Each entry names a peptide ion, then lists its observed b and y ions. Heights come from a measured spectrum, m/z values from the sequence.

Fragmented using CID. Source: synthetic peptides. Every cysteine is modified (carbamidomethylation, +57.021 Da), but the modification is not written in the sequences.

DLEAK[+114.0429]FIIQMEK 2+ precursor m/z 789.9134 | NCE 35
(229.118,4.0) <b2>, (276.155,7.0) <y2>, (358.161,10.0) <b3>, (407.196,21.0) <y3>, (429.198,13.0) <b4>, (454.749,4.0) <y7^2+>, (466.248,1.0) <b7^2+>, (522.790,3.0) <b8^2+>, (535.254,49.0) <y4>, (575.818,13.0) <y8^2+>,
(586.819,3.0) <b9^2+>, (611.337,52.0) <y9^2+>, (648.339,61.0) <y5>, (652.339,8.0) <b10^2+>, (671.336,30.0) <b5>, (675.858,23.0) <y10^2+>, (716.861,14.0) <b11^2+>, (732.400,100.0) <y11^2+>, (761.423,75.0) <y6>, (818.404,11.0) <b6>,
(908.491,70.0) <y7>, (931.488,26.0) <b7>, (1044.572,34.0) <b8>, (1150.629,17.0) <y8>, (1172.631,14.0) <b9>, (1221.666,23.0) <y9>, (1303.672,9.0) <b10>, (1350.709,3.0) <y10>, (1432.714,14.0) <b11>

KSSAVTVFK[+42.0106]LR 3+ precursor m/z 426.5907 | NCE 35
(175.119,5.0) <y1>, (229.658,3.0) <y3^2+>, (288.203,42.0) <y2>, (303.166,63.0) <b3>, (337.198,32.0) <b7^2+>, (352.726,33.0) <y5^2+>, (374.203,2.0) <b4>, (403.250,17.0) <y6^2+>, (410.732,25.0) <b8^2+>, (458.309,34.0) <y3>,
(473.272,16.0) <b5>, (495.785,23.0) <b9^2+>, (552.327,7.0) <b10^2+>, (574.320,32.0) <b6>, (575.335,8.0) <y10^2+>, (605.377,100.0) <y4>, (673.388,31.0) <b7>, (704.445,9.0) <y5>, (805.493,1.0) <y6>, (820.456,1.0) <b8>

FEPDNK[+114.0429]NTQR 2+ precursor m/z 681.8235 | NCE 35
(277.118,2.0) <b2>, (404.225,1.0) <y3>, (518.268,1.0) <y4>, (543.768,100.0) <y8^2+>, (874.449,2.0) <y6>, (1086.529,4.0) <y8>

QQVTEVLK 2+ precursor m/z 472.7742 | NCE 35
(147.113,7.0) <y1>, (257.124,4.0) <b2>, (260.197,12.0) <y2>, (344.716,1.0) <y6^2+>, (356.193,1.0) <b3>, (359.265,26.0) <y3>, (488.308,36.0) <y4>, (589.356,100.0) <y5>, (688.424,42.0) <y6>

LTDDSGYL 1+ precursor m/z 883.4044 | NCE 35
(439.219,2.0) <y4>, (445.193,7.0) <b4>, (532.225,9.0) <b5>, (554.246,2.0) <y5>, (589.246,13.0) <b6>, (669.273,7.0) <y6>, (752.310,100.0) <b7>, (770.320,4.0) <y7>

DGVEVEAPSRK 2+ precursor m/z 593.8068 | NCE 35
(173.056,1.0) <b2>, (272.124,21.0) <b3>, (303.214,3.0) <y2>, (344.193,2.0) <y6^2+>, (390.246,5.0) <y3>, (393.727,6.0) <y7^2+>, (401.167,28.0) <b4>, (458.248,44.0) <y8^2+>, (487.299,80.0) <y4>, (500.235,20.0) <b5>,
(507.783,19.0) <y9^2+>, (520.754,8.0) <b10^2+>, (536.293,100.0) <y10^2+>, (558.336,75.0) <y5>, (629.278,15.0) <b6>, (687.378,90.0) <y6>, (700.315,15.0) <b7>, (786.447,49.0) <y7>, (797.368,2.0) <b8>, (884.400,3.0) <b9>,
(915.489,30.0) <y8>, (1014.558,2.0) <y9>, (1040.501,14.0) <b10>